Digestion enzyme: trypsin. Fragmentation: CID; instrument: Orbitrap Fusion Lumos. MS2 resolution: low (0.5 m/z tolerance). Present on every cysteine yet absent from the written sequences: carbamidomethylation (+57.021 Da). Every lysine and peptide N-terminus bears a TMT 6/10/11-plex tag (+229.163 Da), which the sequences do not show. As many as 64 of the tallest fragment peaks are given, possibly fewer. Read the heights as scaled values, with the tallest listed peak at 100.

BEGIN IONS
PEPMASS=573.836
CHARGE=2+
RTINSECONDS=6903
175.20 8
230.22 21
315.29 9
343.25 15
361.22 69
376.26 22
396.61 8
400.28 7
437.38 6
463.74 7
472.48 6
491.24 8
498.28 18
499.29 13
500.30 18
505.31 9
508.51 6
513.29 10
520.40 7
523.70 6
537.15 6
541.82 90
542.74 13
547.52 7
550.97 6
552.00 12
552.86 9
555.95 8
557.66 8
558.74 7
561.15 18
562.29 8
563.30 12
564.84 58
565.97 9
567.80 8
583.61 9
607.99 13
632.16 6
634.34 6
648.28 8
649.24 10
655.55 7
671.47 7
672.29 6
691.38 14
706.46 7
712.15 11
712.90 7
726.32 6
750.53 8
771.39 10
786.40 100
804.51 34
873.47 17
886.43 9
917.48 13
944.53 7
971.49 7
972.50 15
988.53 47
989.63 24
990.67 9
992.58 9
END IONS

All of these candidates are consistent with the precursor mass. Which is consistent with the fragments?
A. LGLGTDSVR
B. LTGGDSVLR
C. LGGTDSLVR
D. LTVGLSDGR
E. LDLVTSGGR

Candidate A, LGLGTDSVR.

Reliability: firm
Peak labels: 175.20 (y1); 315.29 (a1); 343.25 (b1); 361.22 (y3); 400.28 (b2); 513.29 (b3); 564.84 (p-H2O++); 634.34 (y6); 671.47 (b5); 786.40 (b6); 804.51 (y8); 873.47 (b7); 944.53 (a8); 972.50 (b8)